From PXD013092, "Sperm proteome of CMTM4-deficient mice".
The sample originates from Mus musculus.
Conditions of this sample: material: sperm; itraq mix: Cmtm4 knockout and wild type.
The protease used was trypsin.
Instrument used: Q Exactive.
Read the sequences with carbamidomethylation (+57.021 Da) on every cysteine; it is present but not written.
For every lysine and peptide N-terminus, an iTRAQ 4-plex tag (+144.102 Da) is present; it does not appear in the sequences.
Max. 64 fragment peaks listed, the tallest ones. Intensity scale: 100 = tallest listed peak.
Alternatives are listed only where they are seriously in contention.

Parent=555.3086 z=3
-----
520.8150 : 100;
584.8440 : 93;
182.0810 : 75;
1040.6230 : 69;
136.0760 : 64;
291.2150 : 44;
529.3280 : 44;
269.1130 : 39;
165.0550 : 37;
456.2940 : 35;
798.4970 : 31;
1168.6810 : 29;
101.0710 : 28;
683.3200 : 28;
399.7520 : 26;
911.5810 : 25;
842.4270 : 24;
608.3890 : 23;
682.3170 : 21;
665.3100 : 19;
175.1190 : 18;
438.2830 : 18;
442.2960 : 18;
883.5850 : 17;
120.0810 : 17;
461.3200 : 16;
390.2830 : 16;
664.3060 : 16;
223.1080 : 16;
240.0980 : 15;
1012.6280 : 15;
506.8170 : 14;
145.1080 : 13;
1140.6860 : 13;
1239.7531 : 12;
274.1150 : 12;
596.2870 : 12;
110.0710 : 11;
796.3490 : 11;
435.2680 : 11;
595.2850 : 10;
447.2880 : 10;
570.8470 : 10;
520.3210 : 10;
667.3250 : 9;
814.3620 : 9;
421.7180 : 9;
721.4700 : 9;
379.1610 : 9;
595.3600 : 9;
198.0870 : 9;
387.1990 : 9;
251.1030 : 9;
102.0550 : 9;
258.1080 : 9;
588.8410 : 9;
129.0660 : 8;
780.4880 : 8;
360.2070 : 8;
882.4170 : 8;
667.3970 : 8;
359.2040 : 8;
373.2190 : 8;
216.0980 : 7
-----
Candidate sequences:
1. IRPISSIEQVQSY 0.99
PTMs: only the fixed ones | Chemical formula: C71[13C]3H122N19[15N]O23 | Mass error: -1.4 ppm | Intensity explained: 56% | Backbone bonds with an ion: 6 of 12 | Neutral mass: 1662.904 Da | Order not shown by the fragments: I1-S6, V10-Q11
Explained peaks: 101.07 [imm Q]; 102.06 [imm E]; 136.08 [imm Y]; 145.11 [tag ion]; 182.08 [y1]; 198.09 [QS-H2O internal]; 216.10 [QS internal]; 240.10 [EQ-H2O internal]; 251.10 [y2-H2O]; 258.11 [EQ internal]; 269.11 [y2]; 379.16 [y3-H2O]; 399.75 [b6++]; 447.29 [b7-H2O++]; 456.29 [b7++]; 520.82 [b8++]; 584.84 [b9++]; 780.49 [b6-H2O]; 798.50 [b6]; 883.59 [a7]; 911.58 [b7]; 1012.63 [a8]; 1040.62 [b8]; 1140.69 [a9]; 1168.68 [b9]